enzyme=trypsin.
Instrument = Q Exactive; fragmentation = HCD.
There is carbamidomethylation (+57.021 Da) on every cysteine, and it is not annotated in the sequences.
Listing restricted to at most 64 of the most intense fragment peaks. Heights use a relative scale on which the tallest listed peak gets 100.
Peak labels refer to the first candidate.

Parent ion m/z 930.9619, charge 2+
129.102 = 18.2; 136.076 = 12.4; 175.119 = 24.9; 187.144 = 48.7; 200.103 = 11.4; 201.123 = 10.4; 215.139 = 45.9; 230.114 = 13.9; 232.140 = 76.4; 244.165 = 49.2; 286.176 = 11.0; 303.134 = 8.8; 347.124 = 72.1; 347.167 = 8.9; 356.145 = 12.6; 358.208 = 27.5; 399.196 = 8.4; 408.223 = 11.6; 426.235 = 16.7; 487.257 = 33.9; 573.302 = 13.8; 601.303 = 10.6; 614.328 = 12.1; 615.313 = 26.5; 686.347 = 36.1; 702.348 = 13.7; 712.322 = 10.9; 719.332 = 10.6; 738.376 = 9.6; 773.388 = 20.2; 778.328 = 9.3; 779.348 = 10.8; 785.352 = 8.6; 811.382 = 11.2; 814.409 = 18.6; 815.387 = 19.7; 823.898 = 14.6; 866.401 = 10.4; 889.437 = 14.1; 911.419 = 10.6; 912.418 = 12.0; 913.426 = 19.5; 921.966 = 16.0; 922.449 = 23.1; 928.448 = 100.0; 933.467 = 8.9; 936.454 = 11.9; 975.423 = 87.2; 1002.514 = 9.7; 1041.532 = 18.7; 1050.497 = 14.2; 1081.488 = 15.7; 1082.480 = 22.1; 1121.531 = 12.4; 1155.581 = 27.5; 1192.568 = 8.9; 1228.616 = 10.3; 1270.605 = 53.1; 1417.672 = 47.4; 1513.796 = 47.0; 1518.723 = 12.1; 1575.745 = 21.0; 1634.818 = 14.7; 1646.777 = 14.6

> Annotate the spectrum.
244.165 y2+; 358.208 y3+; 487.257 y4+; 615.313 y5+; 686.347 y6+; 814.409 y7+; 928.448 y8+; 1041.532 y9+; 1155.581 y10+; 1270.605 y11+; 1417.672 y12+; 1518.723 y13+; 1575.745 y14+; 1646.777 y15+; 823.898 y15++; 215.139 b2+; 286.176 b3+; 933.467 b9+; 129.102 y1-H2O+; 911.419 y8-NH3+; 815.387 y15-NH3++; 426.235 b5-H2O+; 573.302 b6-H2O+; 187.144 a2+; 922.449 parent-NH3++; 200.103 QA internal; 230.114 AGT internal; 912.418 y8-NH3+ iso1

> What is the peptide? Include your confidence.
- TLAGTFDNINQAQENPK - 99%

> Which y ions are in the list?
y2, y3, y4, y5, y6, y7, y8, y9, y10, y11, y12, y13, y14 and y15.